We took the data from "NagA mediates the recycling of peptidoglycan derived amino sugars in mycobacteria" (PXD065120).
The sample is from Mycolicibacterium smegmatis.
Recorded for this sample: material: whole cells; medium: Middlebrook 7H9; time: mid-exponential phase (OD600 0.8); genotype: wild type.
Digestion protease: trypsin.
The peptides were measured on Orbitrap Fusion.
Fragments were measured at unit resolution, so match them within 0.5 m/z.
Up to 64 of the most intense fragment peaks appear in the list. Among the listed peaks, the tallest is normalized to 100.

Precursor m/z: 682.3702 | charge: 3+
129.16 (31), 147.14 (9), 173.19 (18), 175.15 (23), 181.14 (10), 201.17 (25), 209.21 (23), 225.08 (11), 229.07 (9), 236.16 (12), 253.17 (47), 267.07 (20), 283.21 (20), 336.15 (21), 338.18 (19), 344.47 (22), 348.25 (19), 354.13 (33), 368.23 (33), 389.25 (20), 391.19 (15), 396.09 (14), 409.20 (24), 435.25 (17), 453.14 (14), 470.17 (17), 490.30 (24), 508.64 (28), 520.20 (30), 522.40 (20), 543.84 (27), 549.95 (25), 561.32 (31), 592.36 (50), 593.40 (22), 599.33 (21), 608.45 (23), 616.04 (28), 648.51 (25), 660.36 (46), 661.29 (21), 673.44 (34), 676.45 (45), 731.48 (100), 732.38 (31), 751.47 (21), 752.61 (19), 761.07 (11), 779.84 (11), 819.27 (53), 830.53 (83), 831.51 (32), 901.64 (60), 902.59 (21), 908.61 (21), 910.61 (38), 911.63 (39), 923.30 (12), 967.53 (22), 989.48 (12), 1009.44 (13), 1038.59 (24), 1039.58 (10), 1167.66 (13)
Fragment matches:
  175.15 y1
  490.30 y4
  561.32 y5
  660.36 y6
  731.48 y7
  830.53 y8
  901.64 y9
  1038.59 y10
  1167.66 y11
  648.51 y12++
  819.27 y15++
  592.36 y16+++
  923.30 y17++
  616.04 y17+++
  201.17 b2
  409.20 b4
  608.45 b11++
  391.19 b4-H2O
  599.33 b11-H2O++
  173.19 a2
  520.20 y10++ or b5-H2O
  676.45 parent-H2O+++
  661.29 y6 isotope
  732.38 y7 isotope
  831.51 y8 isotope
  902.59 y9 isotope
  1039.58 y10 isotope
ID: EAAHEVIKEHAVAVALAMR - secure, 99%
Molecular formula: C89H149N27O26S | Explained intensity: 53% | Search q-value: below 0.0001 | Protein: Adenylosuccinate lyase (purB, A0R4I6) | Protein positions: 387-405 | Organism: Mycolicibacterium smegmatis